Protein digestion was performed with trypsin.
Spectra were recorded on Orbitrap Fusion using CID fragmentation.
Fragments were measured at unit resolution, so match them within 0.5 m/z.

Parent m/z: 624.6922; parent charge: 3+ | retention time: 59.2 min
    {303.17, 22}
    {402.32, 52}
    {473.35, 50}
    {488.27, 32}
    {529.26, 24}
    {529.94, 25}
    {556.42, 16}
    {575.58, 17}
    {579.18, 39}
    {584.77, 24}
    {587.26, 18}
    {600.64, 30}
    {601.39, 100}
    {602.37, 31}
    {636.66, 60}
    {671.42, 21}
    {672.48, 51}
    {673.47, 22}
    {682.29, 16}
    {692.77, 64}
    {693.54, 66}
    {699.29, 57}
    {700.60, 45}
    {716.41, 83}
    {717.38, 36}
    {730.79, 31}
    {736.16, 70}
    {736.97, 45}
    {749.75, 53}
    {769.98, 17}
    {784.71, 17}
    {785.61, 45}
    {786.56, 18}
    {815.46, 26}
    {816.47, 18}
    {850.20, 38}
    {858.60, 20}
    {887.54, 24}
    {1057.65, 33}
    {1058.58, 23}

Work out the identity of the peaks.
y2 +QR 303.17 | y3 +V 402.32 | y4 +A 473.35 | y6 +DQ 716.41 | y7 +V 815.46 | y11^2+ 600.64 | y13^2+ +LA 692.77 | y14^2+ +L 749.75 | y16^2+ +FA 858.60 | b5 488.27 | b7 +LA 672.48 | b11 1057.65 | b11^2+ 529.26 | b12^2+ +V 579.18 | b14^2+ +DQ 700.60 | b15^2+ +A 736.16 | b16^2+ +V 785.61 | y5 or b6 601.39 | y12^2+ or b13^2+ 636.66 | b7 isotope 673.47 | y6 isotope 717.38 | b11 isotope 1058.58

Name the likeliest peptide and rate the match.
VGFALLADKAAVDQAVQR [99%]

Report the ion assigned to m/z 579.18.
The ion observed at m/z 579.18 is b12^2+. It represents the first 12 residues (VGFALLADKAAV), charge 2+.